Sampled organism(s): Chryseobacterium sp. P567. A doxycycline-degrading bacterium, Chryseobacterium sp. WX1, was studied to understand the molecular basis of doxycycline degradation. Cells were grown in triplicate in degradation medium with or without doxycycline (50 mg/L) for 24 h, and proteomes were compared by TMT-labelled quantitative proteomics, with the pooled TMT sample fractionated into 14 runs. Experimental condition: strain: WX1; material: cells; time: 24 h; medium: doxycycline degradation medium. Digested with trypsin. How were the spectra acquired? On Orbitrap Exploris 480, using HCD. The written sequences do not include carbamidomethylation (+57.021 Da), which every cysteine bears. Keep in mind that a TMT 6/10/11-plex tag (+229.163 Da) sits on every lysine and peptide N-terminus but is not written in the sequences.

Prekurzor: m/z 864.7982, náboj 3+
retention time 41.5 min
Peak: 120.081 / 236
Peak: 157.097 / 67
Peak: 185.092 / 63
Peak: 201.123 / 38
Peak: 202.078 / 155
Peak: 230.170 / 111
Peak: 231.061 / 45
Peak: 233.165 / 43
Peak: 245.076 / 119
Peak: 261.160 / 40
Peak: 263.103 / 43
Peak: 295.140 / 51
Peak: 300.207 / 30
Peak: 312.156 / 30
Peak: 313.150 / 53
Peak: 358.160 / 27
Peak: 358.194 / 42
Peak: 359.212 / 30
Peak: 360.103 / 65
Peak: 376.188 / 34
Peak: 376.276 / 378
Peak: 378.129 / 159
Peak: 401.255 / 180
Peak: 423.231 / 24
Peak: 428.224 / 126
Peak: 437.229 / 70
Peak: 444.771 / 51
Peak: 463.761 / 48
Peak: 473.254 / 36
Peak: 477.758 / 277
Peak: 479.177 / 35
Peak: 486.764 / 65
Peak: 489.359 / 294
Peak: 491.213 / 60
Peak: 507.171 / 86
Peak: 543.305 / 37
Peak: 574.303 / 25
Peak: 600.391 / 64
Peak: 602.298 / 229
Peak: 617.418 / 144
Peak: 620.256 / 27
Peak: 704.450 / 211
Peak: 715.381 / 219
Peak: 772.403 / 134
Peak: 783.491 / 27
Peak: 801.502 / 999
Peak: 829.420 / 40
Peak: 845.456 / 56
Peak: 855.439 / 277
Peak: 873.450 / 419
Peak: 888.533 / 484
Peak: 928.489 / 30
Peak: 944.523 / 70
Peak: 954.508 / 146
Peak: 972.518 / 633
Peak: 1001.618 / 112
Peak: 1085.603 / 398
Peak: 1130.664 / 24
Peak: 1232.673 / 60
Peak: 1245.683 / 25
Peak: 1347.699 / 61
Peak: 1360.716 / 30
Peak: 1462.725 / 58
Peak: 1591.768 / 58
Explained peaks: immonium F = 120.081, int(SP-CO) = 157.097, int(SP) = 185.092, int(TV) = 201.123, cleaved tag = 230.170, int(DD) = 231.061, int(IF-CO) = 233.165, int(DE) = 245.076, int(IF) = 261.160, int(FD) = 263.103, int(PSQ-H2O) = 295.140, int(PSQ) = 313.150, int(DEL) = 358.160, b_1 = 359.212, int(DDE) = 360.103, int(IFD) = 376.188, y_1 = 376.276, int(FDD) = 378.129, y_5 2+ = 401.255, y_6 2+ = 444.771, b_2 = 473.254, y_2 = 489.359, int(IFDD) = 491.213, int(FDDE) = 507.171, a_3 = 574.303, y_3-NH3 = 600.391, b_3 = 602.298, y_3 = 617.418, y_4 = 704.450, b_4 = 715.381, b_5 = 772.403, y_5-H2O = 783.491, y_5 = 801.502, a_6 = 845.456, b_6-H2O = 855.439, b_6 = 873.450, y_6 = 888.533, a_7 = 944.523, b_7-H2O = 954.508, b_7 = 972.518, y_7 = 1001.618, b_8 = 1085.603, y_8 = 1130.664, b_9 = 1232.673, y_9 = 1245.683, b_10 = 1347.699, y_10 = 1360.716, b_11 = 1462.725, b_12 = 1591.768
Assignment: ENEIGTVIFDDELSPSQLK
Posterior probability: 0.99
Other possibilities: nothing close
Modifications: only the fixed ones | Molecular formula: C109[13C]8H188N24[15N]2O39 | Precursor mass error: -0.3 ppm | Explained intensity: 88% | Backbone bonds with an ion: 18 of 18 | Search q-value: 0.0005